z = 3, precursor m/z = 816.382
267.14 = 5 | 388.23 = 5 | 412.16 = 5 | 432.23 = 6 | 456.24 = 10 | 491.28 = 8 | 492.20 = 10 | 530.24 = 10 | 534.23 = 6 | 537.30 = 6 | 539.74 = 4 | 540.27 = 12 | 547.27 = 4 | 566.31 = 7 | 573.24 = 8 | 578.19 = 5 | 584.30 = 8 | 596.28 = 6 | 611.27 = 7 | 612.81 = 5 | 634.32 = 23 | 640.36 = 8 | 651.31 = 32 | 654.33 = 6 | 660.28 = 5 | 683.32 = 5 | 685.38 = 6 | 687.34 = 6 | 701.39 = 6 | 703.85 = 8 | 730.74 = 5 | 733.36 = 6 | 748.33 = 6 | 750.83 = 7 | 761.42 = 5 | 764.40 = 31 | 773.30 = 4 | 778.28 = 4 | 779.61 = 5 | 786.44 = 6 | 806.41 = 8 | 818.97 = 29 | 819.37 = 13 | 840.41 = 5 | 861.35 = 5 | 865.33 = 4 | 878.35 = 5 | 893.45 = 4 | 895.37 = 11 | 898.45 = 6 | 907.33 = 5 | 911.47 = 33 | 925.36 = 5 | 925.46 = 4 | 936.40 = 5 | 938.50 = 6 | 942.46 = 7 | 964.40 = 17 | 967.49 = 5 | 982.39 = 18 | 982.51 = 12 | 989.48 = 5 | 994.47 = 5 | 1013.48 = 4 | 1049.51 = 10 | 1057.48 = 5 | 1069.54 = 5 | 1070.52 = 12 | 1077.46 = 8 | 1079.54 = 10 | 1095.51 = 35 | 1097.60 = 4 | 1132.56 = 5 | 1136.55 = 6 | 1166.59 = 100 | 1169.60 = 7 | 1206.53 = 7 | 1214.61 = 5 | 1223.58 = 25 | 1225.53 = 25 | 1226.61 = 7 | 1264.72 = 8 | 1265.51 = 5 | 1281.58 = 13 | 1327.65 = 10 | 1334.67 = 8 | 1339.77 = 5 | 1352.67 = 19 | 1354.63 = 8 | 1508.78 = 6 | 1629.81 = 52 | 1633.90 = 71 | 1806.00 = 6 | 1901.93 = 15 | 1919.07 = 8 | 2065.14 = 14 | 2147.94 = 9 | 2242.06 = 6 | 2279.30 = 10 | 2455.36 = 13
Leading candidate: VTVSC[+57.0215]SGGM[+15.9949]SLEGPSAFLC[+57.0215]GSSLK
Posterior probability: 99%
Molecular formula: C101H167N27O37S3
Monoisotopic mass: 2446.1178 Da
Intensity explained: 31%
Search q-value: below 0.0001
Protein: Complement component C7 (C7, P10643)
Protein positions: 655-678
Species: Homo sapiens
Neutral mass: 2446.124 Da
Residues the ladder does not order: V1-V3, S4-G8, E12-G13, G20-K24
Fragment matches: 456.24 y8²⁺, 491.28 y5, 651.31 y6, 733.36 y14²⁺, 748.33 b8, 764.40 y7, 893.45 y8-H2O, 895.37 b9, 911.47 y8, 964.40 b10-H2O, 982.39 b10, 982.51 y9, 1069.54 y10, 1077.46 b11-H2O, 1166.59 y11, 1206.53 b12-H2O, 1352.67 y13, 2147.94 y21

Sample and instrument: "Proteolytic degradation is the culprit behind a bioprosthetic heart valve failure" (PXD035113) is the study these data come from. This one is from Homo sapiens. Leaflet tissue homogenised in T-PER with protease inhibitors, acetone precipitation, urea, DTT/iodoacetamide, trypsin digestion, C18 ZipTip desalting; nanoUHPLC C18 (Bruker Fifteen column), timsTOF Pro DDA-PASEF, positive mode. The sample was digested using trypsin.